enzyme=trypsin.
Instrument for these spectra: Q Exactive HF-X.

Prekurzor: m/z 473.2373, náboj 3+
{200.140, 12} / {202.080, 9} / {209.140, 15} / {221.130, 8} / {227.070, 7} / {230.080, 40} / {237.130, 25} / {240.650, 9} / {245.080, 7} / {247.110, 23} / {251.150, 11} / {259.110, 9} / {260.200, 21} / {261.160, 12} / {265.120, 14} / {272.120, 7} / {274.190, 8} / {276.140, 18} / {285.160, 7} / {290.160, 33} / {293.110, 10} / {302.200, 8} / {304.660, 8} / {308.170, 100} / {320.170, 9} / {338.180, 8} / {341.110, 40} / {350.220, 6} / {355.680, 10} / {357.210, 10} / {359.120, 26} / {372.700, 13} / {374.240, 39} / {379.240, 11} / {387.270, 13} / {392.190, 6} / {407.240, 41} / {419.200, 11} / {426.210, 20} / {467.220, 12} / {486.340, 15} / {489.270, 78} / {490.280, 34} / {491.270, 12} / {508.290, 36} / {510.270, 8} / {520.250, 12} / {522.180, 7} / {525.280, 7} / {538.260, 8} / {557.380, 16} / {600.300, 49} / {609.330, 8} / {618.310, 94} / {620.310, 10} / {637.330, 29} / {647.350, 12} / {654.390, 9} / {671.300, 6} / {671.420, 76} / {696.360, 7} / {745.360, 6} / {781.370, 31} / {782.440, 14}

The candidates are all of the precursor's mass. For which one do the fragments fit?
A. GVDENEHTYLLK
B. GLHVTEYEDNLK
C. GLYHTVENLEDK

Candidate B.

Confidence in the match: 99%
Peak assignments:
251.15  int LH
260.20  y2
290.16  b3-H2O
308.17  b3
320.17  int HVT-H2O
338.18  int HVT
341.11  int EDN-H2O
350.22  int LHV
357.21  y3-NH3
359.12  int EDN
374.24  y3
407.24  b4
489.27  y4
490.28  b5-H2O
508.29  b5
522.18  int YEDN
600.30  y5-H2O
618.31  y5
637.33  b6
781.37  y6